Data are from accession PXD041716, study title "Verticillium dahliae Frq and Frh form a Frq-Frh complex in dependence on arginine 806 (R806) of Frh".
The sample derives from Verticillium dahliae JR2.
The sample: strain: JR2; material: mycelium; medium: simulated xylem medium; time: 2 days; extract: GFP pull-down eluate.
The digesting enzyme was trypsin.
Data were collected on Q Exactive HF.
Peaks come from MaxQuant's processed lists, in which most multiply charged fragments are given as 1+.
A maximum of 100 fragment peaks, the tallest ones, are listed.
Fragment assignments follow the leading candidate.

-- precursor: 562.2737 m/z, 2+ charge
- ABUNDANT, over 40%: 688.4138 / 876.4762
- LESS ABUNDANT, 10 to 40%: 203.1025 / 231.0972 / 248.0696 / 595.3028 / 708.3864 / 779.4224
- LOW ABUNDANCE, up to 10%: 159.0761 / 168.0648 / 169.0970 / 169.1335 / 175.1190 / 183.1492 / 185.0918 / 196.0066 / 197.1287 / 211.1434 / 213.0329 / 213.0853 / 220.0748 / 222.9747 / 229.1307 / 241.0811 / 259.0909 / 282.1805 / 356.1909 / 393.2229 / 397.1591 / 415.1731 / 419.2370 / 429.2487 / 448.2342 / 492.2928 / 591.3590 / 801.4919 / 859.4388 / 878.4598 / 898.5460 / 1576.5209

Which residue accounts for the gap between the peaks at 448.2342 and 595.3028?
The distance between the peaks is 147.0686, which fits the residue mass of phenylalanine (F), 147.0684.

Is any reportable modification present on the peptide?
Yes, the peptide is modified: carbamidomethylation on C2 and carbamidomethylation on C8.

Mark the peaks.
y1 175.12; y3 448.23; y4 595.30; y5 708.39; y6 779.42; y7 876.48; b2 248.07; a2 220.07; internal PA 169.10; internal PAL 282.18; internal PALF 429.25

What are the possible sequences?
SC(cam)PALFIC(cam)R (confident)